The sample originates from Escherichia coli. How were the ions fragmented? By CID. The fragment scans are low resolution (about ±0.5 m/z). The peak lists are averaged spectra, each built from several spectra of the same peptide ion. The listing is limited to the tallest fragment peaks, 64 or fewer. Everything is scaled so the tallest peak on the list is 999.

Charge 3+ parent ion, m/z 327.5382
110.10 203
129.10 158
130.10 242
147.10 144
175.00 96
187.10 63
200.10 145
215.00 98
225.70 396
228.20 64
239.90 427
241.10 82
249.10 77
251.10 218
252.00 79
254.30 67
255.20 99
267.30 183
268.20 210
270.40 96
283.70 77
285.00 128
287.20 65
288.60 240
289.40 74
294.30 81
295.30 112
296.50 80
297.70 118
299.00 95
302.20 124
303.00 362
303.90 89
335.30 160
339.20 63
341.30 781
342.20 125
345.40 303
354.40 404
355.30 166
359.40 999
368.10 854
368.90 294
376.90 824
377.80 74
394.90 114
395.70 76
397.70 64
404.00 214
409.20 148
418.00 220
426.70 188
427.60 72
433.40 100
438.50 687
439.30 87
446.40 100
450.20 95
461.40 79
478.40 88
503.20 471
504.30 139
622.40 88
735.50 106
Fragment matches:
359.40	y3
368.10	b7^2+
341.30	b3
503.20	y5
239.90	b4^2+
130.10	y1-NH3
418.00	b8^2+
268.20	b5^2+
110.10	imm(H)
129.10	a1 or y1-H2O
147.10	y1
504.30	y5 M+1
735.50	b7
446.40	y4
270.40	b2
622.40	b6
478.40	b4
461.40	b4-NH3
228.20	y2-H2O
Top candidate: RLAHGSLVK
Chance of being right: 0.99
Elemental formula: C43H77N15O11; Order not shown by the fragments: R1-L2